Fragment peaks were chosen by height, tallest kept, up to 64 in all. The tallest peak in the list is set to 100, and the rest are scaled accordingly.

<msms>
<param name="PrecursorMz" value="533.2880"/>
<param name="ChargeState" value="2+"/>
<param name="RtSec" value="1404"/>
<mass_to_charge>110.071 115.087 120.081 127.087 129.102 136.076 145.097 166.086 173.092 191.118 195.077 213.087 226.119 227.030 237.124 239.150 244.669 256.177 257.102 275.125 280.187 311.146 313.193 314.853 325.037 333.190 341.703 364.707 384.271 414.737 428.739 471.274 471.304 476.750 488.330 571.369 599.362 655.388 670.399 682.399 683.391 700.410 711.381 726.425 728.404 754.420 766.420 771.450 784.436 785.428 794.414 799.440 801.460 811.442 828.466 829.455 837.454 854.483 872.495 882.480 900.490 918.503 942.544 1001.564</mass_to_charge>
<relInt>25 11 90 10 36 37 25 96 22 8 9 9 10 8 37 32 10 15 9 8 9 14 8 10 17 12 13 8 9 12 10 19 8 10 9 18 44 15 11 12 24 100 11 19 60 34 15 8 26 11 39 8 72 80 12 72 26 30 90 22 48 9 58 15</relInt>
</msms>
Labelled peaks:
- y1, 166.086
- y2, 237.124
- b2, 256.177
- b3, 384.271
- b4, 471.304
- b5, 599.362
- b6, 728.404
- b6 2+, 364.707
- b7, 829.455
- b8, 900.490
- b2-NH3, 239.150
- b6-NH3, 711.381
- b7-H2O, 811.442
- b8-H2O, 882.480
- a5, 571.369
- a6, 700.410
- a7, 801.460
- a8, 872.495
- immonium F, 120.081
Top candidate: VRKSQETAF 99%
Formula: C46H76N14O15
Intensity explained: 55%
Bonds covered: 7 of 8
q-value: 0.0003
Neutral mass: 1064.561 Da
Residues whose order the peaks leave open: V1-R2

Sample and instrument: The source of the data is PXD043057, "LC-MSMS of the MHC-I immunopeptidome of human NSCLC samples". Source organism: Homo sapiens. Conditions of this sample: material: lung tumor tissue; clinical group: non-small cell lung carcinoma; extract: MHC class I immunoprecipitation (W6/32), eluted peptides. No protease step here; the peptides were measured undigested. Spectra were acquired on orbitrap.